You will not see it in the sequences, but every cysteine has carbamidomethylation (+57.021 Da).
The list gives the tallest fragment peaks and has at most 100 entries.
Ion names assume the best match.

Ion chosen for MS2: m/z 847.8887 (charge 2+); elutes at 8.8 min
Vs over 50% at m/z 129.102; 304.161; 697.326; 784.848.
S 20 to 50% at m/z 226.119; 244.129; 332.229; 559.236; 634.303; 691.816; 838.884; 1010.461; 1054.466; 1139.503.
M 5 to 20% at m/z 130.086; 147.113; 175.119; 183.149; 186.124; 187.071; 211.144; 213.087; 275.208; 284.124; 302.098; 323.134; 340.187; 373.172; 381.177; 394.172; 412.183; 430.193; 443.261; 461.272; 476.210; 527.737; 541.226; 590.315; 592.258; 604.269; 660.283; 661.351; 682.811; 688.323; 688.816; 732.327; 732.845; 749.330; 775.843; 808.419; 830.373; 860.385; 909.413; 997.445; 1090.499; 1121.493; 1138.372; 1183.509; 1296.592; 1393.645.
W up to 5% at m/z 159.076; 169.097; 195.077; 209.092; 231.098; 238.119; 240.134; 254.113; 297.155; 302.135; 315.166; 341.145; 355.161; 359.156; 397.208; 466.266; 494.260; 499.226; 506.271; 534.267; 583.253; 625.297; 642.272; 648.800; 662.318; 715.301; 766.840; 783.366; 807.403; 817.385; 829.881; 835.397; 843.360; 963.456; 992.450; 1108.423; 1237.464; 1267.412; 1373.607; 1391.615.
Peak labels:
ion	m/z
y12²⁺	697.33
y2	304.16
y9	1054.47
precursor-H2O²⁺	838.88
y7	860.39
y13²⁺	732.85
y12	1393.65
b2-H2O	213.09
y10	1183.51
y6	732.33
y8	997.45
internal PLE	340.19
y1	175.12
y12-NH3²⁺	688.82
b3-H2O	284.12
y5	604.27
y10²⁺	592.26
y4	476.21
y11	1296.59
internal GDE	302.10
y9²⁺	527.74
b4-H2O	381.18
y12-H2O²⁺	688.32
b2	231.10
y8²⁺	499.23
y7-NH3	843.36
y10-H2O²⁺	583.25
b13	1391.62
internal PLEGH	534.27
b3	302.14
b13-H2O	1373.61
internal PLEG	397.21
b5-H2O	494.26
y11²⁺	648.80
y14²⁺	783.37
b8	835.40
b8-H2O	817.39
y6-NH3	715.30
a8	807.40
b9	963.46
Best candidate: ETAPLEGHQQQGDER
P(correct): 99%
Molecular formula: C68H107N23O28
Matched intensity: 39%
Bonds covered: 13 of 14
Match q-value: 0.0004
Source protein: Y-box-binding protein 2 (YBX2, Q9Y2T7)
Location: 257-271
Observed mass: 1693.763 Da
Stretches of unproven order: G12-D13

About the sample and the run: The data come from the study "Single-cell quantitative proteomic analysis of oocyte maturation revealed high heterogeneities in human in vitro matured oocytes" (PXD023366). Sample source (organism): Homo sapiens. The sample: material: oocyte (single cell); time: metaphase II; treatment: in vivo maturation. Proteolysis was carried out with trypsin. Instrument = Q Exactive HF; fragmentation = HCD.